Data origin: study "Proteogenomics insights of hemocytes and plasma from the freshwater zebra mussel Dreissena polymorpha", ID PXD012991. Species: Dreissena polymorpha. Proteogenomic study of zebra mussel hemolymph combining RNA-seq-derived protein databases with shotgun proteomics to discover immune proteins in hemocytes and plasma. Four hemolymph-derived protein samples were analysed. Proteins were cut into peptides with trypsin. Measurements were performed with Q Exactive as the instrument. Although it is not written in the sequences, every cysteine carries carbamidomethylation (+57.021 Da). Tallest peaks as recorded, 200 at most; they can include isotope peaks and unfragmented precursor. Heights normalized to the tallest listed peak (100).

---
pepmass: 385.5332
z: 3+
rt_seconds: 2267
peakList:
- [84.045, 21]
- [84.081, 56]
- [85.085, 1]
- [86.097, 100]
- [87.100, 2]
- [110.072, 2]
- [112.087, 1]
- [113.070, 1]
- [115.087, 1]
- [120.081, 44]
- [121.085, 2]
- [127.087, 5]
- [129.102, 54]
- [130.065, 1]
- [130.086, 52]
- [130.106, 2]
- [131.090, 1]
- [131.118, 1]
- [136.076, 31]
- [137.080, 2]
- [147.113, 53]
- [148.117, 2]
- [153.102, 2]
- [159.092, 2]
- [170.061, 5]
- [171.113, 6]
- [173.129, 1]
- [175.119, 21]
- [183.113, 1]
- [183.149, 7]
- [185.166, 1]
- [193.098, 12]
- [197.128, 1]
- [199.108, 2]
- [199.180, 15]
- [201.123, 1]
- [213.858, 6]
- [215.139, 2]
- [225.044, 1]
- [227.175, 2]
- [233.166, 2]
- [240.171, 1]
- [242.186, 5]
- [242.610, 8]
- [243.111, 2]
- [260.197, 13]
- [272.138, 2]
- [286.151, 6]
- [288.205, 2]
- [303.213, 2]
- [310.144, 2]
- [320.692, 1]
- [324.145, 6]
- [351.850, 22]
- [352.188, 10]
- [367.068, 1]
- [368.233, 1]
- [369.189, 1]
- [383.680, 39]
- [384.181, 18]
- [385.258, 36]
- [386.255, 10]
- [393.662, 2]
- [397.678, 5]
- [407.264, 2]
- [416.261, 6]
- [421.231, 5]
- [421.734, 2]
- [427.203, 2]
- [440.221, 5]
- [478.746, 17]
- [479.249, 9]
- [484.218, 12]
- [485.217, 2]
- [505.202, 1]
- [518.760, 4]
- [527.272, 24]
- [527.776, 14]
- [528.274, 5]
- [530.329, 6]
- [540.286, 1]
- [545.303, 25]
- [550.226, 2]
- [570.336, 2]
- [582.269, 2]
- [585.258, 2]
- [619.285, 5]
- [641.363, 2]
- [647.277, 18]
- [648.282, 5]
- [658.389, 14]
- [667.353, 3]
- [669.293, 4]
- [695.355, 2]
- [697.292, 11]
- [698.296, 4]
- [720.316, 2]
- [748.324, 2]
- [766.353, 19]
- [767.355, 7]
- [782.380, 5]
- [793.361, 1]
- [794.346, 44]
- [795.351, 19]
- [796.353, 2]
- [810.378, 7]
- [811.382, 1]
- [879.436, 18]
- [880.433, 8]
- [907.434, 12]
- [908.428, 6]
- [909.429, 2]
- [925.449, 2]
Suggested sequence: TPDRDYFLK
ID confidence: 0.99
Modified residues: none | Chemical formula: C53H79N13O16 | Precursor error: +0.9 ppm | Matched intensity: 59% | Backbone bonds with an ion: 7 of 8 | Taxon: Dreissena polymorpha | Order taken from the database: R4-D5
Peak assignments: immonium K-NH3 (84.08), immonium K-NH3 isotope (85.09), immonium L/I (86.10), immonium L/I isotope (87.10), immonium R-NH3 (112.09), immonium F (120.08), immonium F isotope (121.09), y1-H2O (129.10), y1-NH3 (130.09), y1-H2O isotope (130.11), y1-NH3 isotope (131.09), immonium Y (136.08), immonium Y isotope (137.08), y1 (147.11), y1 isotope (148.12), a2 (171.11), b2 (199.11), y2-H2O (242.19), y2 (260.20), y8 3+ (351.85), int. PDR (369.19), y3 (407.26), y6 2+ (421.23), y6 2+ isotope (421.73), y7 2+ (478.75), y7 2+ isotope (479.25), int. PDRD (484.22), int. PDRD isotope (485.22), y8-NH3 2+ (518.76), y8 2+ (527.27), y8 2+ isotope (527.78), y8 2+ 2nd isotope (528.27), int. DRDY (550.23), y4 (570.34), int. RDYF (582.27), b5 (585.26), int. PDRDY (647.28), int. PDRDY isotope (648.28), y5-H2O (667.35), b6 (748.32), int. PDRDYF (794.35), int. PDRDYF isotope (795.35), int. PDRDYF 2nd isotope (796.35)